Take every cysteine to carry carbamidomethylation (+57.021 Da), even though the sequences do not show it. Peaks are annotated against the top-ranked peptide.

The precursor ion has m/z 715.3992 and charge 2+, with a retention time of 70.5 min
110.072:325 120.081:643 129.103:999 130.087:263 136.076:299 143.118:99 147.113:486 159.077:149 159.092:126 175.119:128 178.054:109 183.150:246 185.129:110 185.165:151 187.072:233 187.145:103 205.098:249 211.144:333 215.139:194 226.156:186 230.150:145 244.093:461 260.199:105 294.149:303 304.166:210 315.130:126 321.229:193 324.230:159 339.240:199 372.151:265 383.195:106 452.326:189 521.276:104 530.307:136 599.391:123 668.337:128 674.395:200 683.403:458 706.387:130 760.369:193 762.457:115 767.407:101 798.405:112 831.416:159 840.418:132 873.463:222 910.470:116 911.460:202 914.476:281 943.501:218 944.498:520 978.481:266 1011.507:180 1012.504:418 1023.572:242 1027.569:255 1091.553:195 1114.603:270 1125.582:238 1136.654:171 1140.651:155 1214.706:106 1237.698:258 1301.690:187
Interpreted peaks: 120.081 is immonium F | 129.103 is y1-H2O | 130.087 is y1-NH3 | 136.076 is immonium Y | 147.113 is y1 | 226.156 is b2 | 230.150 is y2-CH4SO | 294.149 is y2 | 321.229 is b3-H2O | 324.230 is PLL internal | 339.240 is b3 | 452.326 is b4 | 521.276 is y4 | 599.391 is b5 | 668.337 is y5 | 683.403 is parent-CH4SO++ | 706.387 is parent-H2O++ | 762.457 is b6 | 767.407 is y6-CH4SO | 831.416 is y6 | 914.476 is y7-CH4SO | 978.481 is y7 | 1023.572 is b8 | 1027.569 is y8-CH4SO | 1091.553 is y8 | 1136.654 is b9 | 1140.651 is y9-CH4SO | 1237.698 is y10-CH4SO | 1301.690 is y10
Candidates, best first:
- KPLLFYFNIM[Oxidation]K | confident, 99%
Bond coverage: 10 of 10 | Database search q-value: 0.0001 | Observed mass: 1428.784 Da | Stretches of unproven order: none

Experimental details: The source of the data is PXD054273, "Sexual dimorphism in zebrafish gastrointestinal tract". organism=Danio rerio. Sample details: material: gastrointestinal tract. Protein cleavage by trypsin. Instrument = Q Exactive HF; fragmentation = HCD.